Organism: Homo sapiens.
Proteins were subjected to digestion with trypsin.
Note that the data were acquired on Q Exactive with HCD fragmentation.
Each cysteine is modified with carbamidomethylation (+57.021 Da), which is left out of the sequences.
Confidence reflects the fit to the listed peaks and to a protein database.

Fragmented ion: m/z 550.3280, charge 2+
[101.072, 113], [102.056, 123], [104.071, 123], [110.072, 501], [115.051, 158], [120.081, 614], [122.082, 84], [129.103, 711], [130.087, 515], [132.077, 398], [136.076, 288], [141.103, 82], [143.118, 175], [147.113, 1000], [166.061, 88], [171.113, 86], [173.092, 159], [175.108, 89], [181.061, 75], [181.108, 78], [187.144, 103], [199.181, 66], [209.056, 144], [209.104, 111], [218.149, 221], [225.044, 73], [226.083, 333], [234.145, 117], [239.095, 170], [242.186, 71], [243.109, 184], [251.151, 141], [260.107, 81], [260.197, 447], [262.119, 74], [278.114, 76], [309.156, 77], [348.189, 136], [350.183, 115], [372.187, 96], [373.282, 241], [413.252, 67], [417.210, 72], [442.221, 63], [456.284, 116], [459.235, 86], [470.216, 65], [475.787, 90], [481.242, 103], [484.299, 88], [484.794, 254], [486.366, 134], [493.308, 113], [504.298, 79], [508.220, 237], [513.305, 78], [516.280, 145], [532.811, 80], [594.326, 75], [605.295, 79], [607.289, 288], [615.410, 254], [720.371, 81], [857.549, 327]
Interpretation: NQK[GG]EILLK (99%)
PTMs: a diglycine remnant of ubiquitin on K3
Formula: C48H86N14O15
Mass error: +1.6 ppm
Matched intensity: 43%
Bond coverage: 7 of 7
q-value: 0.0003
Source protein: Centrosomal protein of 295 kDa (CEP295, Q9C0D2)
Position in protein: 134-141
Species: Homo sapiens
Residues the ladder does not order: none
Assigned peaks:
[101.072, 113] <Imm-Q>, [102.056, 123] <Imm-E>, [104.071, 123] <unassigned>, [110.072, 501] <unassigned>, [115.051, 158] <unassigned>, [120.081, 614] <unassigned>, [122.082, 84] <unassigned>, [129.103, 711] <y1-H2O>, [130.087, 515] <y1-NH3>, [132.077, 398] <unassigned>, [136.076, 288] <unassigned>, [141.103, 82] <unassigned>, [143.118, 175] <unassigned>, [147.113, 1000] <y1>, [166.061, 88] <unassigned>, [171.113, 86] <unassigned>, [173.092, 159] <unassigned>, [175.108, 89] <unassigned>, [181.061, 75] <unassigned>, [181.108, 78] <unassigned>, [187.144, 103] <unassigned>, [199.181, 66] <unassigned>, [209.056, 144] <unassigned>, [209.104, 111] <unassigned>, [218.149, 221] <unassigned>, [225.044, 73] <unassigned>, [226.083, 333] <b2-NH3>, [234.145, 117] <unassigned>, [239.095, 170] <unassigned>, [242.186, 71] <y2-H2O>, [243.109, 184] <b2>, [251.151, 141] <unassigned>, [260.107, 81] <unassigned>, [260.197, 447] <y2>, [262.119, 74] <unassigned>, [278.114, 76] <unassigned>, [309.156, 77] <unassigned>, [348.189, 136] <unassigned>, [350.183, 115] <unassigned>, [372.187, 96] <unassigned>, [373.282, 241] <y3>, [413.252, 67] <unassigned>, [417.210, 72] <unassigned>, [442.221, 63] <unassigned>, [456.284, 116] <unassigned>, [459.235, 86] <unassigned>, [470.216, 65] <unassigned>, [475.787, 90] <unassigned>, [481.242, 103] <unassigned>, [484.299, 88] <y7-H2O 2+>, [484.794, 254] <y7-NH3 2+>, [486.366, 134] <y4>, [493.308, 113] <y7 2+>, [504.298, 79] <unassigned>, [508.220, 237] <unassigned>, [513.305, 78] <unassigned>, [516.280, 145] <unassigned>, [532.811, 80] <unassigned>, [594.326, 75] <unassigned>, [605.295, 79] <unassigned>, [607.289, 288] <unassigned>, [615.410, 254] <y5>, [720.371, 81] <unassigned>, [857.549, 327] <y6>